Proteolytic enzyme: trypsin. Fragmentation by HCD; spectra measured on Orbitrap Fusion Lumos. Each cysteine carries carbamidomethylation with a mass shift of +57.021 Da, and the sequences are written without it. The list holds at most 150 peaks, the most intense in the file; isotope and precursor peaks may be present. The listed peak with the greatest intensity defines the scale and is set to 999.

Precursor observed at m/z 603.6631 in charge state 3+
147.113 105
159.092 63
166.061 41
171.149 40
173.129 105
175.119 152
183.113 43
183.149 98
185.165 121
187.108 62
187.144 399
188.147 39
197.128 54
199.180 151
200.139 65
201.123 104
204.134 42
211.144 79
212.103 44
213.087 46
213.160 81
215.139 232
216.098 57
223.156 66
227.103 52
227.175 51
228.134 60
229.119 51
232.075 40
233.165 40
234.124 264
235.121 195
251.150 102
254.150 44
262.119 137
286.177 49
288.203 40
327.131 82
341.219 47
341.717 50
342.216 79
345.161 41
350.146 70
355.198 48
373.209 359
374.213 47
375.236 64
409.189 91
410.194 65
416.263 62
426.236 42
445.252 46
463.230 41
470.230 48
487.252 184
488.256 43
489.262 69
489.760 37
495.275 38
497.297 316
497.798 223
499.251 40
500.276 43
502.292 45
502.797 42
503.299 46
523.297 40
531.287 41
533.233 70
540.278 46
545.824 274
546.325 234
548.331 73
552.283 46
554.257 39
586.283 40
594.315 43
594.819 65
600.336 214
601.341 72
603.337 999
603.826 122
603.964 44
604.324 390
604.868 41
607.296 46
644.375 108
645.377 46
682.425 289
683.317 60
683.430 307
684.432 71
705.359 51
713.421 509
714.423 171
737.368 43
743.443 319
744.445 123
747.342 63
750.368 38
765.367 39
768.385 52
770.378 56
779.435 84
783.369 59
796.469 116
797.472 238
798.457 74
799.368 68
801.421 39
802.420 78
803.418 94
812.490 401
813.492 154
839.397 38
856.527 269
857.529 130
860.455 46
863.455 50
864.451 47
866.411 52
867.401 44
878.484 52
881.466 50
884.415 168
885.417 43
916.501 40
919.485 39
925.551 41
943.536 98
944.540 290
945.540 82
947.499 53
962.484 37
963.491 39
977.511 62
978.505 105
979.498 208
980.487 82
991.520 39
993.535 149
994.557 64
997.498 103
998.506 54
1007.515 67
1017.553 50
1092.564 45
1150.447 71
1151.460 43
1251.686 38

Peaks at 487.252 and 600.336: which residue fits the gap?
Spacing 113.084 -> leucine or isoleucine (L/I), residue mass 113.084.

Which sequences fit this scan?
* TLASAGGPDNLVLLNPEK [99%]

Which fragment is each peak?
[(147.113, "y_1"), (187.108, "y_3++"), (187.144, "a_2"), (188.147, "a_2 M+1"), (197.128, "b_2-H2O"), (212.103, "GGP internal"), (215.139, "b_2"), (216.098, "SAG internal"), (286.177, "b_3"), (327.131, "PDN internal"), (341.219, "LLN internal"), (355.198, "b_4-H2O"), (373.209, "b_4"), (374.213, "b_4 M+1"), (426.236, "b_5-H2O"), (470.230, "y_4-NH3"), (487.252, "y_4"), (488.256, "y_4 M+1"), (540.278, "b_7-H2O"), (600.336, "y_5"), (601.341, "y_5 M+1"), (713.421, "y_6"), (714.423, "y_6 M+1"), (812.490, "y_7"), (813.492, "y_7 M+1"), (884.415, "b_10"), (885.417, "b_10 M+1"), (997.498, "b_11"), (998.506, "b_11 M+1"), (1251.686, "y_11")]

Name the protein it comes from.
Alpha-adducin (ADD1, P35611), residues 331 to 348.